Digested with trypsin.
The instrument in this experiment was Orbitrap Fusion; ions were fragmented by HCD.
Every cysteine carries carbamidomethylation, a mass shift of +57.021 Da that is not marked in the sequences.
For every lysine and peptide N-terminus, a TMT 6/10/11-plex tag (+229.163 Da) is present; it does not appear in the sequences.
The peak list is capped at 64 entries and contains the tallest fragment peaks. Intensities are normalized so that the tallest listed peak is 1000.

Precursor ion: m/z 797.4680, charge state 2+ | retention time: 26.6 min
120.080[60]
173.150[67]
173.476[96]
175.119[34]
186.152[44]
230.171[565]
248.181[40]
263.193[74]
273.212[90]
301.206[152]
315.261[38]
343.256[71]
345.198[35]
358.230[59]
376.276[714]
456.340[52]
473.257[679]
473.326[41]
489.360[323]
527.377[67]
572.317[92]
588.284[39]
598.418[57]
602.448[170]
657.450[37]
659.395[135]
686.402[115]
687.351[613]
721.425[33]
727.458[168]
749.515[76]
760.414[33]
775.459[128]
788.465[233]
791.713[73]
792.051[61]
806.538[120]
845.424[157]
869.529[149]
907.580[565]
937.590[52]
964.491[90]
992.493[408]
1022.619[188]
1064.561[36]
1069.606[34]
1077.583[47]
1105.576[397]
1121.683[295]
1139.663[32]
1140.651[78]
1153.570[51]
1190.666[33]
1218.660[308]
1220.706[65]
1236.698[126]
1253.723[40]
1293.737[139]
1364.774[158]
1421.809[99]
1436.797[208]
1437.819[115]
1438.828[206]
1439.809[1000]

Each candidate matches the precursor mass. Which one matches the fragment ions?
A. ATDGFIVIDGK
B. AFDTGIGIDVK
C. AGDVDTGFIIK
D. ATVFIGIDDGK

Selected: C, AGDVDTGFIIK. Matched ions (b and y): 4 for A, 4 for B, 19 for C and 4 for D.

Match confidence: very high
Matched peaks:
y1	376.276
b3	473.257
b5	687.351
y6	907.580
whole tag	230.171
b8	992.493
b9	1105.576
y2	489.360
b10	1218.660
y8	1121.683
p-H2O++	788.465
y7	1022.619
y3	602.448
b7	845.424
b1	301.206
y10	1293.737
y9	1236.698
y5	806.538
b4	572.317
a8	964.491
a1	273.212
y4	749.515
imm. F	120.080
b2	358.230
a9	1077.583
a10	1190.666